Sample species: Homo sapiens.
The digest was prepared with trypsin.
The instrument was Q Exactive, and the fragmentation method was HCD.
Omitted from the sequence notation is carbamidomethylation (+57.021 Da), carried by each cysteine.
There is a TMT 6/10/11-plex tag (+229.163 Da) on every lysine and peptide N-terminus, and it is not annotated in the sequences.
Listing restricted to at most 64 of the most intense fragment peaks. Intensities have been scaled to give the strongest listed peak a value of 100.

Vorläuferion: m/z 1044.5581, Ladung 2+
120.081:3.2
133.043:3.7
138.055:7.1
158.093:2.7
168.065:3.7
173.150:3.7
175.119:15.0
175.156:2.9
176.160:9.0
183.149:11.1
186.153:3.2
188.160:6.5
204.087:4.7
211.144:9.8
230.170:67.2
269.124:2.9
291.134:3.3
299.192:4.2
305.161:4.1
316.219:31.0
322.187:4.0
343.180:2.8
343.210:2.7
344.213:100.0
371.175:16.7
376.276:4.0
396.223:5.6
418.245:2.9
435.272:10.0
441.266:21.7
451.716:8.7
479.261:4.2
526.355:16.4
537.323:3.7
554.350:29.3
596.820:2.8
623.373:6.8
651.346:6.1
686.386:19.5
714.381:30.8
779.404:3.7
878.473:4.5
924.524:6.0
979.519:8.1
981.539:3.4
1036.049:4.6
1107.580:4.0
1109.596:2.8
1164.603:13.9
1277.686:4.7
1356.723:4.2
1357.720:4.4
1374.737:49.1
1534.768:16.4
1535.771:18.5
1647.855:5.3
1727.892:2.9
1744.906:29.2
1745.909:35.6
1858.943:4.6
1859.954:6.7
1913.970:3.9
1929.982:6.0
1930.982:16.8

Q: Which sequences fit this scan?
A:
1. NPLCPLGQTVQSELFR (99%)

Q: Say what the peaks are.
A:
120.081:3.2 F immonium
133.043:3.7 C(cam) immonium
138.055:7.1 ?
158.093:2.7 y1-NH3+
168.065:3.7 ?
173.150:3.7 ?
175.119:15.0 y1+
175.156:2.9 ?
176.160:9.0 ?
183.149:11.1 int(PL-CO)
186.153:3.2 ?
188.160:6.5 ?
204.087:4.7 ?
211.144:9.8 int(PL)
230.170:67.2 intact tag
269.124:2.9 ?
291.134:3.3 ?
299.192:4.2 ?
305.161:4.1 y2-NH3+
316.219:31.0 a1+
322.187:4.0 y2+
343.180:2.8 ?
343.210:2.7 ?
344.213:100.0 b1+
371.175:16.7 int(PLC)
376.276:4.0 ?
396.223:5.6 int(PLGQ)
418.245:2.9 y3-NH3+
435.272:10.0 y3+
441.266:21.7 b2+
451.716:8.7 ?
479.261:4.2 ?
526.355:16.4 a3+
537.323:3.7 b3-NH3+
554.350:29.3 b3+
596.820:2.8 ?
623.373:6.8 ?
651.346:6.1 y5+
686.386:19.5 a4+
714.381:30.8 b4+
779.404:3.7 y6+
878.473:4.5 y7+
924.524:6.0 b6+
979.519:8.1 y8+
981.539:3.4 b7+
1036.049:4.6 precursor-NH3++
1107.580:4.0 y9+
1109.596:2.8 b8+
1164.603:13.9 y10+
1277.686:4.7 y11+
1356.723:4.2 y12-H2O+
1357.720:4.4 y12-NH3+
1374.737:49.1 y12+
1534.768:16.4 y13+
1535.771:18.5 y13+ isotope
1647.855:5.3 y14+
1727.892:2.9 y15-NH3+
1744.906:29.2 y15+
1745.909:35.6 y15+ isotope
1858.943:4.6 ?
1859.954:6.7 ?
1913.970:3.9 ?
1929.982:6.0 ?
1930.982:16.8 ?

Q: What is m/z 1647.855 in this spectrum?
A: m/z 1647.855 corresponds to y14+, i.e. the last 14 residues (LCPLGQTVQSELFR), charge 1+.

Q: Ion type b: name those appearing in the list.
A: b1, b2, b3, b4, b6, b7 and b8.

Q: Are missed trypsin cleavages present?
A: No.

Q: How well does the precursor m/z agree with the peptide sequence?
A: The m/z should be 1044.5591 in theory, so the error is -1.0 ppm.